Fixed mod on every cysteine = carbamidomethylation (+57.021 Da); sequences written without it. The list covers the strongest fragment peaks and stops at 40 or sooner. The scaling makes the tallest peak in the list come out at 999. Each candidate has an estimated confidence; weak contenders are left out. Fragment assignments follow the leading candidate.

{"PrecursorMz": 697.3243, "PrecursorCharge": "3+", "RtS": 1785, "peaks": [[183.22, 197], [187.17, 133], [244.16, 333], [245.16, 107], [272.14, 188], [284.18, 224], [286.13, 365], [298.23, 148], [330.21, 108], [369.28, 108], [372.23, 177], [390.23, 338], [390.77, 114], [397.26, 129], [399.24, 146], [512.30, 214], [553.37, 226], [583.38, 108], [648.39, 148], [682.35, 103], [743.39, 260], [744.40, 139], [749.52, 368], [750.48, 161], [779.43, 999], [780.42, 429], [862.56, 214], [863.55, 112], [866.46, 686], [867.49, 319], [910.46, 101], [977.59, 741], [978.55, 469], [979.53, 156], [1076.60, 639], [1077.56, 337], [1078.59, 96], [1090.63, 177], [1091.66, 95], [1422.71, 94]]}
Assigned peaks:
- y4, 553.37
- y5, 682.35
- y6, 779.43
- y6++, 390.23
- y7, 866.46
- y8, 979.53
- y9, 1076.60
- y12, 1422.71
- b3, 272.14
- b4, 369.28
- a3, 244.16
- y6 13C, 780.42
- y7 13C, 867.49
- y9 13C, 1077.56
Best hit: DGVPDAIDACPLSPETYNR [99%]
Modified residues: only the fixed ones
Elemental formula: C88H136N24O33S
Calculated mass: 2088.9422 Da
Precursor error: +4.2 ppm
Cleavages seen: 9 of 18
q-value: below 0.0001
From protein: AAA ATPase containing von Willebrand factor type A (VWA) domain (Nmar_1528, A9A4X0)
Location: 131-149
Taxon: Nitrosopumilus maritimus
Neutral mass: 2088.951 Da
Order not fixed by the main ion series: D1-V3, D5-I7, D8-C10, T16-R19

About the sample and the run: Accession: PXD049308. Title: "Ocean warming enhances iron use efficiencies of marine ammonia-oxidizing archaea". The biological source of the sample is Nitrosopumilus maritimus SCM1. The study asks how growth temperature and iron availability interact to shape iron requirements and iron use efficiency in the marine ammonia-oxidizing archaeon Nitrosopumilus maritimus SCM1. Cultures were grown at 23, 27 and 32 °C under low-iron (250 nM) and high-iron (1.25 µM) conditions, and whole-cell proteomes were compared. Conditions of this sample: strain: SCM1; material: whole cells; medium: trace metal clean medium with 1 mM ammonia. Enzymatic digestion was performed using trypsin. The instrument used was Orbitrap Fusion. Fragment m/z values are accurate only to about 0.5.